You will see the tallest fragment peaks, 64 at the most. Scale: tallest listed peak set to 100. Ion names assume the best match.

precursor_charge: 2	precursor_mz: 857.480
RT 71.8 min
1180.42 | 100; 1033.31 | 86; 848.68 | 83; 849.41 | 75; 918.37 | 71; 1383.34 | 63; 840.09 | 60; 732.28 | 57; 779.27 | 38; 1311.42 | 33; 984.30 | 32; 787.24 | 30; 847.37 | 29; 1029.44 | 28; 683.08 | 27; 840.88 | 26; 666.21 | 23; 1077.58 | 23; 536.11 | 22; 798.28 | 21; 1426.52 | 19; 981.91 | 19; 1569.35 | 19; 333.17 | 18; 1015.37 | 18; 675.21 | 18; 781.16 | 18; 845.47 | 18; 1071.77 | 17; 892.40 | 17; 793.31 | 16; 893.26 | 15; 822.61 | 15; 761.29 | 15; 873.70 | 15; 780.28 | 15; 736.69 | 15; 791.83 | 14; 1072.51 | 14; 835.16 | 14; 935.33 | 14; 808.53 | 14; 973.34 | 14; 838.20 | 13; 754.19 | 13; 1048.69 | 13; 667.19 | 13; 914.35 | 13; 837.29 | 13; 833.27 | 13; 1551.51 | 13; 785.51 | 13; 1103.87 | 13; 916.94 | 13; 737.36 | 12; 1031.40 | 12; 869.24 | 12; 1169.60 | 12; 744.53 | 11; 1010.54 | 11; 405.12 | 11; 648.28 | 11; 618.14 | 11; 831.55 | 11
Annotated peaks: y5 at 666.21 | y6 at 779.27 | y7 at 892.40 | y8 at 1029.44 | y13²⁺ at 793.31 | b8 at 935.33 | y5-H2O at 648.28 | b8-NH3 at 918.37 | b9-NH3 at 1031.40 | precursor-H2O²⁺ at 848.68 | precursor-NH3²⁺ at 849.41 | y6 M+1 at 780.28
Hits:
1. QLLNCLHIITLYNR (confidence 75%)
Observed mass: 1712.945 Da

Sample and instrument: The proteins had been digested by trypsin. Acquired with CID fragmentation. Expect fragment mass errors of up to 0.5 m/z.